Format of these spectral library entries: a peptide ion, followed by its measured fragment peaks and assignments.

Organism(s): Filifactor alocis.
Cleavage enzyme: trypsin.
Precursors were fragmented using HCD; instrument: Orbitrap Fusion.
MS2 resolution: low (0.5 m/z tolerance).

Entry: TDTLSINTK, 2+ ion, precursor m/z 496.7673
• 147.00	18 y1
• 159.09	19
• 169.93	25
• 171.10	39
• 175.08	8
• 187.10	18
• 189.02	31 a2
• 201.11	8
• 215.15	8
• 217.05	66 b2
• 218.06	8
• 226.15	8
• 235.04	8
• 244.02	8
• 246.18	7
• 248.08	23 y2
• 265.02	26
• 271.92	9
• 283.98	8
• 288.12	36
• 292.99	14
• 300.08	19 b3-H2O
• 312.04	7
• 318.04	28 b3
• 341.09	8
• 345.22	10
• 351.39	8
• 358.15	8
• 359.16	11
• 362.25	26 y3
• 379.79	16
• 388.96	9
• 390.06	8
• 403.01	10
• 413.15	7 b4-H2O
• 428.80	9
• 437.25	15
• 439.13	9
• 451.25	9
• 458.55	8
• 466.45	8
• 475.23	28 y4
• 487.72	23 p-H2O^2+
• 500.19	19 b5-H2O
• 544.48	8
• 550.95	8
• 562.27	100 y5
• 563.22	24 y5 iso1
• 572.75	14
• 587.32	14
• 613.23	13 b6-H2O
• 613.85	10
• 627.05	8
• 675.30	35 y6
• 676.39	21
• 694.53	9
• 701.39	36
• 750.32	13
• 758.48	8
• 776.30	90 y7
• 777.33	39 y7 iso1
• 830.45	22
• 873.39	9 y8-H2O
• 891.48	16 y8
Confidence: almost certain, 99%